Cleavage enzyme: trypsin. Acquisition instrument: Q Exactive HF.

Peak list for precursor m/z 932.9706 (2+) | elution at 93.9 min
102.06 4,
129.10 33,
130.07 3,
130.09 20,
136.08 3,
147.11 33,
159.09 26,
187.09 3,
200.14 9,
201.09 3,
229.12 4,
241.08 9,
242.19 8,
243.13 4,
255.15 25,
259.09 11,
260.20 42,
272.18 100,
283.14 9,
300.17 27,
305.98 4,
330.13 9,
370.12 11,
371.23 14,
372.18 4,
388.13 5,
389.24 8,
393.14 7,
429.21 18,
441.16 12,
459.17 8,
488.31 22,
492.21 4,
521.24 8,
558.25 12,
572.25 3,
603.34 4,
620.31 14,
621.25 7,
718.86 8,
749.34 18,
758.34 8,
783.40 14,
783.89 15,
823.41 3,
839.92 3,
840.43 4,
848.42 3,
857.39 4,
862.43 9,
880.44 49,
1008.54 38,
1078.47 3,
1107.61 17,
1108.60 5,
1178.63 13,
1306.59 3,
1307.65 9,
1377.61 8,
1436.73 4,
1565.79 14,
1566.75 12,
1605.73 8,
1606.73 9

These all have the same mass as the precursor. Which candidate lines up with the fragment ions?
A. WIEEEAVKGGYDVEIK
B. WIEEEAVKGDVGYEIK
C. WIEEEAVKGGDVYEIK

Option A.

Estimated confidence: near certain, 99%
Fragment assignments: 272.18: a2; 880.44: y8; 260.20: y2; 1008.54: y9; 129.10: y1-H2O; 147.11: y1; 300.17: b2; 159.09: immonium W; 488.31: y4; 130.09: y1-NH3; 429.21: b3; 1107.61: y10; 783.89: y14 2+ isotope; 371.23: y3-H2O; 783.40: y14 2+; 1565.79: y14; 1178.63: y11; 558.25: b4; 370.12: int EEE-H2O; 259.09: int EE; 241.08: int EE-H2O; 330.13: int EEA; 1606.73: b14 isotope; 862.43: y8-H2O; 1605.73: b14; 1377.61: b12; 389.24: y3; 459.17: int EEEA; 758.34: b6; 718.86: y13 2+; 242.19: y2-H2O; 393.14: int GGYD; 388.13: int EEE; 857.39: b7; 229.12: int VE; 603.34: y5; 102.06: immonium E; 372.18: int IEE; 1436.73: y13; 243.13: int IE; 823.41: y7; 136.08: immonium Y; 839.92: y15 2+; 201.09: int EA